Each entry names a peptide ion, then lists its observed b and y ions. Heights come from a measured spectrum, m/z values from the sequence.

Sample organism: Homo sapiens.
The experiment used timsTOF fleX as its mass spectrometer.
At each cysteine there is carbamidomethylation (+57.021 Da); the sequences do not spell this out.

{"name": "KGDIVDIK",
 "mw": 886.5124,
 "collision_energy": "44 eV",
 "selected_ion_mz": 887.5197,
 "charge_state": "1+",
 "ms2": [[741.414, 100, "b7+"], [628.330, 58, "b6+"], [587.376, 57, "y5+"], [513.303, 51, "b5+"], [474.292, 37, "y4+"], [414.235, 32, "b4+"], [759.425, 18, "y7+"]]}

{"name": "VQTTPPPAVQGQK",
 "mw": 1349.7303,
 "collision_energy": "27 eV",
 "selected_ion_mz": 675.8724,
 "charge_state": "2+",
 "ms2": [[228.134, 100, "b2+"], [430.230, 85, "b4+"], [559.320, 74, "y5+"], [1123.611, 73, "y11+"], [921.515, 64, "y9+"], [329.182, 43, "b3+"], [1022.563, 39, "y10+"]]}

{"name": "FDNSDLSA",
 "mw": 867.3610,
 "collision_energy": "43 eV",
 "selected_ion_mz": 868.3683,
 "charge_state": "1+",
 "ms2": [[692.289, 100, "b6+"], [579.205, 71, "b5+"], [464.178, 51, "b4+"], [606.273, 44, "y6+"], [779.321, 42, "b7+"], [263.103, 40, "b2+"], [377.146, 39, "b3+"], [721.300, 27, "y7+"], [492.230, 26, "y5+"]]}

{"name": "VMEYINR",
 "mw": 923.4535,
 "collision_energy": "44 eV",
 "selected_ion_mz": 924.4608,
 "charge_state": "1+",
 "ms2": [[694.352, 100, "y5+"], [636.306, 83, "b5+"], [565.309, 58, "y4+"], [523.222, 56, "b4+"], [825.392, 9, "y6+"]]}

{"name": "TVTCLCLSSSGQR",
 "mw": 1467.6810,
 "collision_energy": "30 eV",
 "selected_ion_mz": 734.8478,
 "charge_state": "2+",
 "ms2": [[621.295, 100, "y6+"], [734.379, 82, "y7+"], [303.178, 66, "y2+"], [894.410, 58, "y8+"], [447.231, 57, "y4+"], [1022.465, 51, "b9+"], [360.199, 48, "y3+"], [735.316, 43, "b6+"], [1007.494, 41, "y9+"], [1268.572, 38, "y11+"], [848.400, 20, "b7+"], [462.202, 18, "b4+"], [935.432, 17, "b8+"], [534.263, 16, "y5+"], [575.286, 8, "b5+"]]}

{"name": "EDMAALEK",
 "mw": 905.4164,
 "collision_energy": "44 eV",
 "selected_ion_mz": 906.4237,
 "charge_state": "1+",
 "ms2": [[662.354, 100, "y6+"], [376.117, 92, "b3+"], [460.277, 73, "y4+"], [760.318, 70, "b7+"], [245.077, 64, "b2+"], [276.155, 63, "y2+"], [447.154, 60, "b4+"], [531.314, 55, "y5+"], [631.276, 30, "b6+"], [518.192, 13, "b5+"]]}

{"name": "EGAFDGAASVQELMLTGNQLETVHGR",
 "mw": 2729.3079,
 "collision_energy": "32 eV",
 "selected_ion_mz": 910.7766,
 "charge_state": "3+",
 "ms2": [[606.310, 100, "y11++"], [520.204, 74, "b5+"], [719.299, 70, "b8+"], [405.177, 69, "b4+"], [258.108, 68, "b3+"], [468.268, 65, "y4+"], [527.275, 62, "y9++"], [1042.034, 57, "y19++"], [939.501, 54, "y8+"], [1077.552, 51, "y20++"], [1275.585, 50, "b13+"], [1106.063, 47, "y21++"], [369.199, 46, "y3+"], [1163.576, 42, "y22++"], [1237.111, 42, "y23++"], [577.225, 38, "b6+"], [913.465, 35, "y16++"], [1006.515, 15, "y18++"]]}

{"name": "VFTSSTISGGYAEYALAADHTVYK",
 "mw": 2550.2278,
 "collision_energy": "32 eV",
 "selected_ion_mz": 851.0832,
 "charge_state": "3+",
 "ms2": [[1059.013, 100, "y20++"], [1153.053, 75, "y22++"], [348.192, 72, "b3+"], [908.431, 72, "y17++"], [964.973, 69, "y18++"], [1015.497, 58, "y19++"], [1102.529, 52, "y21++"], [509.272, 45, "y9++"], [836.404, 45, "y15++"], [247.144, 37, "b2+"], [435.224, 37, "b4+"], [417.211, 34, "y7++"], [762.378, 34, "y6+"], [522.256, 32, "b5+"], [904.452, 29, "y8+"], [626.322, 28, "y11++"], [833.415, 28, "y7+"], [864.915, 22, "y16++"], [823.420, 22, "b8+"], [736.388, 19, "b7+"], [1017.536, 17, "y9+"], [623.304, 13, "b6+"], [726.362, 5, "y13++"]]}

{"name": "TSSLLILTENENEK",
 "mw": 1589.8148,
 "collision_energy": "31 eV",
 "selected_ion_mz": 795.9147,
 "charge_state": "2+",
 "ms2": [[976.458, 100, "y8+"], [829.503, 85, "b8+"], [519.241, 63, "y4+"], [728.455, 54, "b7+"], [502.287, 50, "b5+"], [615.371, 49, "b6+"], [389.203, 48, "b4+"], [762.326, 47, "y6+"], [633.284, 46, "y5+"], [1202.626, 37, "y10+"], [958.546, 34, "b9+"], [863.374, 29, "y7+"], [1089.542, 26, "y9+"], [276.119, 19, "b3+"], [1201.631, 8, "b11+"]]}

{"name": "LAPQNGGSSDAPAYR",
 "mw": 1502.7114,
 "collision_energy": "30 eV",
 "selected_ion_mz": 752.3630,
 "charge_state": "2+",
 "ms2": [[998.454, 100, "b11+"], [980.443, 88, "y10+"], [506.272, 75, "y4+"], [779.368, 64, "y7+"], [1094.486, 62, "y11+"], [923.422, 39, "y9+"], [725.358, 34, "b8+"]]}

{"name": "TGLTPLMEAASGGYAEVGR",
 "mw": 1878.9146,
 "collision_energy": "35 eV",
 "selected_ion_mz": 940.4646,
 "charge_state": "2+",
 "ms2": [[914.465, 100, "b9+"], [272.160, 78, "b3+"], [751.373, 52, "y7+"], [985.502, 48, "b10+"], [714.385, 44, "b7+"], [531.289, 38, "y5+"], [1166.544, 29, "y12+"]]}

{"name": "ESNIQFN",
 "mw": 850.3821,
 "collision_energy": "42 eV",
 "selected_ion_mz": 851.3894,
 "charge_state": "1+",
 "ms2": [[444.209, 100, "b4+"], [408.188, 78, "y3+"], [572.267, 74, "b5+"], [719.336, 46, "b6+"], [635.315, 43, "y5+"], [331.125, 42, "b3+"], [722.347, 29, "y6+"], [521.272, 26, "y4+"]]}